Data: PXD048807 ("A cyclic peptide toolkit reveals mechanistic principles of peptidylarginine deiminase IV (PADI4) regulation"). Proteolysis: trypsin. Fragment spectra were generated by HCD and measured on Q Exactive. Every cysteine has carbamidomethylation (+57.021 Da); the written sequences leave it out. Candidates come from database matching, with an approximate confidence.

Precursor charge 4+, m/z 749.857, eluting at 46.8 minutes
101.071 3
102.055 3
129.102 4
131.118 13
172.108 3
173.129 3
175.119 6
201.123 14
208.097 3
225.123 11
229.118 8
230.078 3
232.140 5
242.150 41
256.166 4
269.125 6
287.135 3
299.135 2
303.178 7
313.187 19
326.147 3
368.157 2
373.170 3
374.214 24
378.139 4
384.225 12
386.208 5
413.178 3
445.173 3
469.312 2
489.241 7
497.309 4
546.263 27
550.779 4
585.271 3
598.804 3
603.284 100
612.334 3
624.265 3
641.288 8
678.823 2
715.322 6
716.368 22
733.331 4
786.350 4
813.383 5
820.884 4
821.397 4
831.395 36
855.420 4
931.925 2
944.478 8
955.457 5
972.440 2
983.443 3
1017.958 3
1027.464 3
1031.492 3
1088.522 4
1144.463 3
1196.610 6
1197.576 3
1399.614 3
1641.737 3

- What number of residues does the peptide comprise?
  Residue count: 31.

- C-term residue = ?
  Arginine (R)

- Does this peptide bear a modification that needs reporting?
  Yes, the peptide has oxidation on M15.

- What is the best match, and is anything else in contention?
  1) LQAALDNEAGGRPAM[Oxidation]EPGNGSLDLGGDAAGR [confident]

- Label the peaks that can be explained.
  immonium Q (101.071), immonium E (102.055), SL-CO internal (173.129), y1 (175.119), SL internal (201.123), b2-NH3 (225.123), LD internal (229.118), DN internal (230.078), y2 (232.140), b2 (242.150), AAL internal (256.166), PGN internal (269.125), y3 (303.178), b3 (313.187), PGNG internal (326.147), GSLD internal (373.170), y4 (374.214), b4 (384.225), PGNGS internal (413.178), PAM[Oxidation]E internal (445.173), a5 (469.312), y5 (489.241), b5 (497.309), y6 (546.263), y7-H2O (585.271), b12 2+ (598.804), y7 (603.284), b6 (612.334), y15 2+ (678.823), y8 (716.368), y9-H2O (813.383), b16 2+ (820.884), y9 (831.395), b8 (855.420), y10 (944.478), y22-NH3 2+ (1027.464), y12 (1088.522), b12 (1196.610), b24 2+ (1197.576)

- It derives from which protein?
  Heterogeneous nuclear ribonucleoprotein U (Hnrnpu, Q8VEK3), residues 38 to 68.